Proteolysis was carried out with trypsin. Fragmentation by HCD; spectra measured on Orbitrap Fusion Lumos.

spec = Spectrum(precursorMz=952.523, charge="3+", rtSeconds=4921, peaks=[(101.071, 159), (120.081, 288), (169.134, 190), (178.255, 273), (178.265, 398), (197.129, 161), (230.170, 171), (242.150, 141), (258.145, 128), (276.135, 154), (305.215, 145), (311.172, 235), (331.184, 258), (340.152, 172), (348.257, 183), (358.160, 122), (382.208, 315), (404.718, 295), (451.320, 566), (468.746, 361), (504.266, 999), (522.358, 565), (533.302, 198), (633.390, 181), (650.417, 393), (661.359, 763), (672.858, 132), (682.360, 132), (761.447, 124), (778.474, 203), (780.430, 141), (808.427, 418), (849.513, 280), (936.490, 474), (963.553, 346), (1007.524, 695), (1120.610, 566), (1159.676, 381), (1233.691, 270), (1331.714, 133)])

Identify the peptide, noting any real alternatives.
(+304.21)-NNQFQALLQYGDPVNAQQAK(+304.21) (90%)

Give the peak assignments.
Q immonium (101.071); F immonium (120.081); internal-PV-CO (169.134); internal-PV (197.129); internal-LQ (242.150); internal-QF (276.135); intact tag (305.215); internal-PVN (311.172); internal-PVNA (382.208); y1 (451.320); y2 (522.358); b2 (533.302); y3-NH3 (633.390); y3 (650.417); b3 (661.359); y4-NH3 (761.447); y4 (778.474); a4 (780.430); b4 (808.427); y5 (849.513); b5 (936.490); y6 (963.553); b6 (1007.524); b7 (1120.610); y8 (1159.676); b8 (1233.691); y10 (1331.714)

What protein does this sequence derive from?
Polypyrimidine tract-binding protein 2 (Ptbp2, Q91Z31), residues 216 to 235.

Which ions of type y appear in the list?
y1, y2, y3, y4, y5, y6, y8 and y10.